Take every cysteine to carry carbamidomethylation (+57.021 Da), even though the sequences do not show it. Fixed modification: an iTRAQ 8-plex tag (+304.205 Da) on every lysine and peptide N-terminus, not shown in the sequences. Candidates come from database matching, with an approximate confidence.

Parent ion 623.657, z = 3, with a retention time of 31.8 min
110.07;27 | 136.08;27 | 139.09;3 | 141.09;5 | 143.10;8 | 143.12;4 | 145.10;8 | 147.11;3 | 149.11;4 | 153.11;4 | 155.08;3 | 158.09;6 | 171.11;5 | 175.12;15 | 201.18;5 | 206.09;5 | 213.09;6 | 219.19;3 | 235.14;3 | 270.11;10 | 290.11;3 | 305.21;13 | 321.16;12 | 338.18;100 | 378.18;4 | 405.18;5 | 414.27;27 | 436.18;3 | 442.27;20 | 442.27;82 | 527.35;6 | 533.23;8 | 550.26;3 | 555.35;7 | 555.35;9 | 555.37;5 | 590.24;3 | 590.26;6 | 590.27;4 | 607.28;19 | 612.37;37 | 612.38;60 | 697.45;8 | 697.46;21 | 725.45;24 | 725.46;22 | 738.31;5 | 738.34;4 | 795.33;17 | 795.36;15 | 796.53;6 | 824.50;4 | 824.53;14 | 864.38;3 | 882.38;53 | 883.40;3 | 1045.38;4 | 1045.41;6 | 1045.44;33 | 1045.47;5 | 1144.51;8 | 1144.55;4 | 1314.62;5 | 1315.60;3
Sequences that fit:
1) HIGLVYSGMGPDYR, probability 99%
Modifications: only the fixed ones
Theoretical neutral mass: 1867.9558 Da
Explained intensity: 74%
Cleavages seen: 12 of 13
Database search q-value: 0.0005
Taxon: Felis catus
Neutral mass: 1867.949 Da
Order taken from the database: P11-D12
Assignments: 175.12 y1, 338.18 y2, 550.26 y4, 607.28 y5, 738.31 y6, 795.33 y7, 882.38 y8, 1045.44 y9, 1144.51 y10, 1314.62 y12, 442.27 b1, 555.35 b2, 612.38 b3, 725.46 b4, 824.53 b5, 158.09 y1-NH3, 321.16 y2-NH3, 436.18 y3-NH3, 533.23 y4-NH3, 590.26 y5-NH3, 414.27 a1, 527.35 a2, 697.46 a4, 796.53 a5, 143.12 int. IG-CO, 155.08 int. GP, 171.11 int. IG, 213.09 int. PD, 270.11 int. GPD, 110.07 imm H, 136.08 imm Y, 305.21 intact tag

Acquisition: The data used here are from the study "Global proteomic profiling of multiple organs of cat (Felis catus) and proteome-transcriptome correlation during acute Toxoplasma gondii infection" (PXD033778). The sample derives from Felis catus. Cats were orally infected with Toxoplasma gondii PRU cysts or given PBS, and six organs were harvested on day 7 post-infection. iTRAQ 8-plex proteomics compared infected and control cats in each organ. Sample conditions: time: 7 days post-infection. Digestion enzyme: trypsin. The experiment used TripleTOF 5600 as its mass spectrometer.